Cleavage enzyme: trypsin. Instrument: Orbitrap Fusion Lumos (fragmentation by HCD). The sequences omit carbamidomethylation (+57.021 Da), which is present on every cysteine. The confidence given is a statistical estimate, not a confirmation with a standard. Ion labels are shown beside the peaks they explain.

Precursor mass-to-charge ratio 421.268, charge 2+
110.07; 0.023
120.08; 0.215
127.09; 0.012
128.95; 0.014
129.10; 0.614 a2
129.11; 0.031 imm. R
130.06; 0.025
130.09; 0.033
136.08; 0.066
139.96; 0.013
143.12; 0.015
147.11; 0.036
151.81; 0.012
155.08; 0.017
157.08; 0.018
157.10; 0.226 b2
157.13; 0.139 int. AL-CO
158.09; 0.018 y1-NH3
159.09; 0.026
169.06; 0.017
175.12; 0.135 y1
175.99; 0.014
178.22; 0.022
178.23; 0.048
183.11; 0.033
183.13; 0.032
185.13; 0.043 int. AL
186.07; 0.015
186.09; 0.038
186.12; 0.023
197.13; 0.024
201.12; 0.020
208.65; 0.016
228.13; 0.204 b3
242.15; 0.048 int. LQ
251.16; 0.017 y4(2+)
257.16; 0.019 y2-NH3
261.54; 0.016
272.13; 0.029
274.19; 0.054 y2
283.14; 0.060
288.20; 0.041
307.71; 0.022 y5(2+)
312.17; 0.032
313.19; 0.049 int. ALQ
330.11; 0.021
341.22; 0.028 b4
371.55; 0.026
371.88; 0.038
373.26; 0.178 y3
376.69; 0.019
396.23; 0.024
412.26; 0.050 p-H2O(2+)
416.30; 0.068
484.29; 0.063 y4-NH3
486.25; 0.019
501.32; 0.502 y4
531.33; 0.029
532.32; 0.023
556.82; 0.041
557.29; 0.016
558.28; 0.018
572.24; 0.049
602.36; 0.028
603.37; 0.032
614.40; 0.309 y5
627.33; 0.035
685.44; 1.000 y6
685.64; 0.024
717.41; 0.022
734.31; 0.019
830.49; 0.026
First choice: GVALQVVR, probability 0.99
PTMs: none
Elemental formula: C37H68N12O10
Explained intensity: 70%
Bonds covered: 6 of 7
Protein: Neuropilin-2 (Nrp2, O35375)
Location: 727-734
Measured neutral mass: 840.521 Da